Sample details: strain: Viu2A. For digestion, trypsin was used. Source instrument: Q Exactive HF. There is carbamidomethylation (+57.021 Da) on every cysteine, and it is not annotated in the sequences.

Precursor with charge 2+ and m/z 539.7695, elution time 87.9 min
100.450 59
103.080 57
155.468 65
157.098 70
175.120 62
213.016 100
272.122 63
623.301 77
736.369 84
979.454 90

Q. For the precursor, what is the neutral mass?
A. From (m/z − 1.00728) × 2 we get 1077.524 Da.

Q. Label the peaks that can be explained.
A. 157.098 (b2), 175.120 (y1), 272.122 (b3), 623.301 (y4), 736.369 (y5), 979.454 (y8)

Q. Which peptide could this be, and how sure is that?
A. VGDAIDFWR, 85%; or VGDALDFWR, 15%

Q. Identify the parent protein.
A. SDR family oxidoreductase (F6W70_10895, A0AAD3X0M5, Microbacterium maritypicum), residues 421 to 429 (not unique: other genes encoding it, 6).

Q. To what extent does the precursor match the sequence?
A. The m/z should be 539.7694 in theory, so the error is +0.1 ppm.

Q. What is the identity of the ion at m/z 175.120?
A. That's y1 at m/z 175.120, in other words the last residue (R), charge 1+.